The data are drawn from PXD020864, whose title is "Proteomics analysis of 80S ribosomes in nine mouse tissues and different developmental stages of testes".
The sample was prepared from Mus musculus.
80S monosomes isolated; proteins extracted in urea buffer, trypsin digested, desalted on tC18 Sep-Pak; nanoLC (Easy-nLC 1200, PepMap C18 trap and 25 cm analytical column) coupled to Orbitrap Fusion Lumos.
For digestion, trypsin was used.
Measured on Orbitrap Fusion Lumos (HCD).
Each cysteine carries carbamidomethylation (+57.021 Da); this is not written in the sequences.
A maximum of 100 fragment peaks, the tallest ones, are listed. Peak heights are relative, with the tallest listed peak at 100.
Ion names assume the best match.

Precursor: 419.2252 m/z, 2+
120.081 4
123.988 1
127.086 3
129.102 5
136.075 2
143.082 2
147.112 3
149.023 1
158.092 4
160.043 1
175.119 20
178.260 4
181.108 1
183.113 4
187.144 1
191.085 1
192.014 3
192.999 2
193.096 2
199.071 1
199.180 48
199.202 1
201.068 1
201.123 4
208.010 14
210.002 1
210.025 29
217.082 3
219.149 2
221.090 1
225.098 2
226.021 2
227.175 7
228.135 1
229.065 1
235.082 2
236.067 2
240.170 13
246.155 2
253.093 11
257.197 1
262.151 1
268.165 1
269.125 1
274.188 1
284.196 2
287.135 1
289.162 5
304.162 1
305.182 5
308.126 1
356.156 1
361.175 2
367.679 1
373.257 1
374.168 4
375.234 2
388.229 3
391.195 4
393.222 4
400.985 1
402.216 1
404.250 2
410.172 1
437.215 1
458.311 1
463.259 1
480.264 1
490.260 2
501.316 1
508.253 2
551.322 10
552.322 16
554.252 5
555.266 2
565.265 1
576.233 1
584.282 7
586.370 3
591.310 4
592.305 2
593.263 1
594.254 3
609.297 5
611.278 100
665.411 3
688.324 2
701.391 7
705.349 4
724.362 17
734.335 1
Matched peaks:
y1	175.119
y2	304.162
y3	391.195
y4	554.252
y5	611.278
y6	724.362
b2	227.175
b3	284.196
y1-17	158.092
y2-17	287.135
y3-17	374.168
y5-18	593.263
y5-17	594.254
a2	199.180
int(GY-28)	193.096
int(SE-18)	199.071
int(SE)	217.082
int(GY)	221.090
int(GYS)	308.126
Y immonium	136.075
Candidates:
1. LIGYSER [0.99]
Mods: none
Elemental formula: C37H60N10O12
Intensity explained: 48%
Bond coverage: 6 of 6
Precursor neutral mass: 836.436 Da
Order not fixed by the main ion series: none